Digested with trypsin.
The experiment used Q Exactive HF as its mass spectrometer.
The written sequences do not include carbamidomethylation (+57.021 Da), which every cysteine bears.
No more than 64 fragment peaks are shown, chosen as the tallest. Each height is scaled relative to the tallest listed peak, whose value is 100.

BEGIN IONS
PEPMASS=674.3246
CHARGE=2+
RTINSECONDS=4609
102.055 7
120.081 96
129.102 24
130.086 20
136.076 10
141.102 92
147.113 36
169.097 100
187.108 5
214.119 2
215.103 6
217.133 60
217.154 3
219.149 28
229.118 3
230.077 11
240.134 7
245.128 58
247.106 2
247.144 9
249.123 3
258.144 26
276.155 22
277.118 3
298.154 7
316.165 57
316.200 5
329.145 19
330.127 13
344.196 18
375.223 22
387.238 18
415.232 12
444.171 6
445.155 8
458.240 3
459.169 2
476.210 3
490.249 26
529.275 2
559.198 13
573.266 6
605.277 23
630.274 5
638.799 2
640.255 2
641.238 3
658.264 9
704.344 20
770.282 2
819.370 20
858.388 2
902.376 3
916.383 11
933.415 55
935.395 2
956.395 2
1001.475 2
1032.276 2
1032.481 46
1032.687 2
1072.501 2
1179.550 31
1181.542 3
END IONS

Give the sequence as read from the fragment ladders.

The precursor ion at m/z 674.3246 carries charge 2+, so its neutral mass is 1346.635 Da.

y series, read from the C-terminus, beginning at water plus a proton (19.018):
y1 147.113: +128.095 = K
y2 276.155: +129.042 = E
y3 375.223: +99.068 = V
y4 490.249: +115.026 = D
y5 605.277: +115.028 = D
y6 704.344: +99.067 = V
y7 819.370: +115.026 = D
y8 933.415: +114.045 = N
y9 1032.481: +99.066 = V
y10 1179.550: +147.069 = F
From the end of the y ladder to the whole peptide (MH+): 168.09 = maybe A + P; order not shown

b series, read from the N-terminus, beginning at a proton (1.007):
b2 169.097: +168.090 = maybe A + P; order not shown
b3 316.165: +147.068 = F
b4 415.232: +99.067 = V
b5 529.275: +114.043 = N
b(n) 858.388: +329.113 = a stretch that the mass alone does not identify
b(n) 1072.501: +214.113 = maybe D + V, or L/I + T; order not shown
Final b -> MH+ less water: 257.13 = maybe A + W, or E + K, or R + T; order not shown

Sequence with mass gaps: (168.090 Da)FVNDVDDVEK.

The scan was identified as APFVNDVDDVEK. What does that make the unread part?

AP weighs 168.090, for the gap of 168.090.
Peptide mass: 1346.635 Da (calculated).

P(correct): 0.99
Labelled peaks: immonium E 102.055, immonium F 120.081, y1-H2O 129.102, y1-NH3 130.086, a2 141.102, y1 147.113, b2 169.097, int(DV-CO) 187.108, int(VN) 214.119, int(DV) 215.103, int(PF-CO) 217.133, int(FV-CO) 219.149, int(VE) 229.118, int(ND) 230.077, int(PF) 245.128, int(FV) 247.144, y2-H2O 258.144, y2 276.155, b3-H2O 298.154, b3 316.165, int(VND) 329.145, int(DVD) 330.127, int(PFV) 344.196, y3 375.223, a4 387.238, b4 415.232, int(NDVD) 444.171, int(DVDD) 445.155, int(PFVN) 458.240, int(DDVE) 459.169, int(FVND) 476.210, y4 490.249, b5 529.275, int(PFVND) 573.266, y5 605.277, y11++ 638.799, y6 704.344, y7 819.370, b8 858.388, y8-NH3 916.383, y8 933.415, b9-NH3 956.395, y9 1032.481, b10 1072.501, y10 1179.550